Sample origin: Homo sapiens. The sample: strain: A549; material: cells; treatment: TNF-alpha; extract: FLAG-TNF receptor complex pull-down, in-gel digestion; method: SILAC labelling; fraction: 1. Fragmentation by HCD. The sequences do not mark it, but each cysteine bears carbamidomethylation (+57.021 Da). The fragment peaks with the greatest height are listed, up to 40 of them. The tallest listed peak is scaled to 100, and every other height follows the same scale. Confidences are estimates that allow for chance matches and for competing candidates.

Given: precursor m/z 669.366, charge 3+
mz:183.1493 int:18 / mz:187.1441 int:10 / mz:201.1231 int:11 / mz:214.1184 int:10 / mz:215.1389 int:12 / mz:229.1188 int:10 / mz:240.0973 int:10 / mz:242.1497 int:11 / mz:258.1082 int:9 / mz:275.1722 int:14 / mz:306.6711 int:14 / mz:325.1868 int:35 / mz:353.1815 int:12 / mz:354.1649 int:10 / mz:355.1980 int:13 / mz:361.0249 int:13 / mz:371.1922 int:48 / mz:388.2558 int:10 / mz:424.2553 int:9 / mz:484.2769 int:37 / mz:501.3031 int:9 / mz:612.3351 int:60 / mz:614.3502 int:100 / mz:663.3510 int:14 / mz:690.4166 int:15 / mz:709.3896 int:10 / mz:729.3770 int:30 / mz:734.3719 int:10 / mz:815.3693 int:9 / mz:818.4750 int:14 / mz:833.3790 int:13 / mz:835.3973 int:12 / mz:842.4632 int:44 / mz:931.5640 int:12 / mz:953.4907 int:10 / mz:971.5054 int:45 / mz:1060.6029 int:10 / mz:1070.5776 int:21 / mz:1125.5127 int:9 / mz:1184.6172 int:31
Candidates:
  (+42.01)-QSLLQPLNVEIDPEIQK (0.99)
Formula: C89H148N22O30
Share of listed intensity explained: 74%
Source protein: Keratin, type II cytoskeletal 1 (KRT1, P04264)
Protein positions: 159-175
Species: Homo sapiens
Residues whose order the peaks leave open: Q1-S2, P13-E14, Q16-K17
Fragment matches: {"internal SL": 201.1231, "internal NV": 214.1184, "internal VE": 229.1188, "b2-H2O": 240.0973, "internal LQ": 242.1497, "b2": 258.1082, "y2": 275.1722, "internal PLN": 325.1868, "b3-H2O": 353.1815, "b3-NH3": 354.1649, "b3": 371.1922, "y3": 388.2558, "internal PLNV": 424.2553, "b4": 484.2769, "b5": 612.3351, "y5": 614.3502, "b6": 709.3896, "y6": 729.3770, "y7": 842.4632, "y8-H2O": 953.4907, "y8": 971.5054, "y9": 1070.5776, "y10": 1184.6172}